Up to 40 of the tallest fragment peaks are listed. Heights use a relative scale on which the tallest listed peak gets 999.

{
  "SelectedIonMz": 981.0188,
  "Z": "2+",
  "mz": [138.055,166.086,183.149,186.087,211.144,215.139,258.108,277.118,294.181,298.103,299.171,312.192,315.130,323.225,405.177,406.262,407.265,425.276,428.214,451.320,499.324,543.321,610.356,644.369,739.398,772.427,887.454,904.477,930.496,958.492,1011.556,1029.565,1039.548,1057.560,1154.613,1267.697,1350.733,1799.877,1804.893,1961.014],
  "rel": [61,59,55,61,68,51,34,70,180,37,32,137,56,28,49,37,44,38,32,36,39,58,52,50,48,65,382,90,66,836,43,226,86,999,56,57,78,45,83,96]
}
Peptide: (tmtpro)-THTQDAVPLTLGQEF (very strong, 99%)
PTMs: a TMTpro tag on the N-terminus
Calculated mass: 1960.0226 Da
Error: +0.2 ppm
Backbone bonds with an ion: 10 of 14
Protein: Fumarate hydratase, mitochondrial (LOC103055568, A0A9F2RAL6)
Termini: one end was not made by the enzyme
Order taken from the database: T10-E14
Fragment matches:
- y1 +F, 166.086
- y8, 904.477
- b1 +(tmtpro)-T, 406.262
- b2 +H, 543.321
- b3 +T, 644.369
- b4 +Q, 772.427
- b5 +D, 887.454
- b6 +A, 958.492
- b7 +V, 1057.560
- b8 +P, 1154.613
- b9 +L, 1267.697
- y2-H2O, 277.118
- y3-H2O, 405.177
- b7-H2O, 1039.548
- b10-H2O, 1350.733
- a6, 930.496
- a7, 1029.565
- int(PL-CO), 183.149
- int(GQ), 186.087
- int(PL), 211.144
- int(LT), 215.139
- int(QE), 258.108
- int(PLT-H2O), 294.181
- int(LGQ), 299.171
- int(PLT), 312.192
- int(QDA), 315.130
- int(PLTL), 425.276
- int(LGQE), 428.214
- int(PLTLGQ), 610.356

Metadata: Organism(s): Python bivittatus. Sample conditions: material: heart ventricle tissue; mixed: pooled feeding timepoints (TMT multiplex). Digested with trypsin. Data acquired on Q Exactive HF-X. Fragment peaks have been charge-reduced to 1+ wherever their charge could be determined.